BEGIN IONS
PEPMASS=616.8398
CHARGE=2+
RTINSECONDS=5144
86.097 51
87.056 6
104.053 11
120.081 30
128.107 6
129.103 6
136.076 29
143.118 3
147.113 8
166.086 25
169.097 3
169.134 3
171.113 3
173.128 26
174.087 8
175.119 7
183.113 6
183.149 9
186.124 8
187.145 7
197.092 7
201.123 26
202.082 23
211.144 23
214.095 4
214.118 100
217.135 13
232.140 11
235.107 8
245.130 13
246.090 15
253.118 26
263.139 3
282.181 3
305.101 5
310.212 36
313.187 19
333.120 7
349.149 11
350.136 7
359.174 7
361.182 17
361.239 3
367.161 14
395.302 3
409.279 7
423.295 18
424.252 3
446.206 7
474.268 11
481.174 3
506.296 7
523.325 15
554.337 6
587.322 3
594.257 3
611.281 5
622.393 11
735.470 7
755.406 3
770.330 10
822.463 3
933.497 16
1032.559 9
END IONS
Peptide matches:
* VNVPLVLMNSF (confidence 99%)
Mods: none
Monoisotopic mass: 1231.6635 Da
Intensity explained: 71%
Protein match: UTP--glucose-1-phosphate uridylyltransferase (PSYICH_LOCUS2641, A0A9P0CL36)
Specificity: one end was not made by the enzyme
Order not shown by the fragments: V1-N2, P4-L5
Fragment matches: imm(L/I) at 86.10; imm(N) at 87.06; imm(M) at 104.05; imm(F) at 120.08; y1+ at 166.09; int NS-CO at 174.09; int PL-CO at 183.15; a2+ at 186.12; b2-NH3+ at 197.09; int NS at 202.08; int PL at 211.14; b2+ at 214.12; int LM-CO at 217.14; y2-H2O+ at 235.11; int LM at 245.13; int MN at 246.09; y2+ at 253.12; int VPL at 310.21; b3+ at 313.19; int MNS at 333.12; y3-H2O+ at 349.15; y3-NH3+ at 350.14; int LMN at 359.17; y3+ at 367.16; int VPLV at 409.28; int PLVL at 423.30; int NVPL at 424.25; int LMNS at 446.21; y4-NH3+ at 481.17; b5-NH3+ at 506.30; b5+ at 523.33; int PLVLM at 554.34; y5-NH3+ at 594.26; y5+ at 611.28; b6+ at 622.39; b7+ at 735.47

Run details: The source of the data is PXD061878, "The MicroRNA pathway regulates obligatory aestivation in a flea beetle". The sample was sourced from Psylliodes chrysocephalus. enzyme=trypsin. The peptide ions were fragmented by HCD; the mass spectrometer was Q Exactive.